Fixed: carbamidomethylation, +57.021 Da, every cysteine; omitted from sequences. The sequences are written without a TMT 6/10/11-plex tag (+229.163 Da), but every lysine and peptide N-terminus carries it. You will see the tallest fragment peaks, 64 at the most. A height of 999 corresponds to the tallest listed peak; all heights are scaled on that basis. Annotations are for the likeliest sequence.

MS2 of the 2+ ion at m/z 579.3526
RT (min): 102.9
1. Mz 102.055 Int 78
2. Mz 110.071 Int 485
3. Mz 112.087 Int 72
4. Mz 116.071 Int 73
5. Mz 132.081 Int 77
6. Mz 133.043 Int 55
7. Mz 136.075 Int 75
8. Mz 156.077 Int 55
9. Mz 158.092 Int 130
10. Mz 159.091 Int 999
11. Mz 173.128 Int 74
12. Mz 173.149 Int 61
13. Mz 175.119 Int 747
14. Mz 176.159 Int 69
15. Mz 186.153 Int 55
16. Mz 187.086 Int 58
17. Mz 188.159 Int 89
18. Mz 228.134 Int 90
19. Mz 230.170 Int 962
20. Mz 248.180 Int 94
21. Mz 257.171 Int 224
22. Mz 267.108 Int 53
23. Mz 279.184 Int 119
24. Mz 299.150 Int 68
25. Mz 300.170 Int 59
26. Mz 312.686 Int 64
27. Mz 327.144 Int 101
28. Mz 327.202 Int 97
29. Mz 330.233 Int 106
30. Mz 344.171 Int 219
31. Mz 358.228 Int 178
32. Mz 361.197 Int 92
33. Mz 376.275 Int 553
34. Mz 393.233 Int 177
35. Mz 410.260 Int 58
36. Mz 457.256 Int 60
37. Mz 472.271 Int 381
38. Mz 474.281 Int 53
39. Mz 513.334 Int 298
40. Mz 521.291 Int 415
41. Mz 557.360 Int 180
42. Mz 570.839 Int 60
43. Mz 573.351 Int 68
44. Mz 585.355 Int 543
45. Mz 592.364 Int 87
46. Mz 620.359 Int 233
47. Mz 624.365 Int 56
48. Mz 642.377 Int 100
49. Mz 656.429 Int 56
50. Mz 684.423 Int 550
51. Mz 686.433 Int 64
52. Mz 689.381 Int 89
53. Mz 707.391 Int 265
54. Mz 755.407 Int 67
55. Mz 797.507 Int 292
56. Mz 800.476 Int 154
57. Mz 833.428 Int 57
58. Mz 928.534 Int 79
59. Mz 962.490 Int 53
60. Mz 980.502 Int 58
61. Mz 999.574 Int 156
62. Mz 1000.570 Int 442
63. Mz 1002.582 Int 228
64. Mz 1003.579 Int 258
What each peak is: 175.119 is y_1 +R, 361.197 is y_2 +W, 474.281 is y_3 +L, 573.351 is y_4 +V, 686.433 is y_5 +I, 800.476 is y_6 +N, 358.228 is b_1 +Q, 472.271 is b_2 +N, 585.355 is b_3 +I, 684.423 is b_4 +V, 797.507 is b_5 +L, 158.092 is y_1-NH3, 344.171 is y_2-NH3, 457.256 is y_3-NH3, 330.233 is a_1, 557.360 is a_3, 656.429 is a_4, 570.839 is precursor-NH3^2+, 228.134 is int. NI, 300.170 is int. LW, 327.202 is int. NIV, 112.087 is immonium R-NH3, 159.091 is immonium W, 230.170 is whole tag
Leading candidate: QNIVLWR (secure)
Modified residues: only the fixed ones
Formula: C51[13C]4H89N14[15N]O12
Monoisotopic mass: 1156.6920 Da
Error: -1.1 ppm
Backbone bonds with an ion: 6 of 6
Protein: Vacuole membrane protein 1 (Vmp1, Q99KU0)
Protein positions: 42-48
Neutral mass: 1156.691 Da
Likely interfering peptide: YQVSWSLEHK [z=3] - 376.275 is y_1, 513.334 is y_2, 521.291 is b_2, 620.359 is b_3, 642.377 is y_3, 707.391 is b_4, 980.502 is b_6

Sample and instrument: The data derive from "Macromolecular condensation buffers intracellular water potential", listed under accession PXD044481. The origin of the sample is Mus musculus. Conditions of this sample: material: primary lung fibroblasts; tmt channels: control, hypoosmotic, hyperosmotic, low temperature, high temperature (duplicates) mixed in one run. The digesting enzyme was trypsin. Measured on Q Exactive (HCD).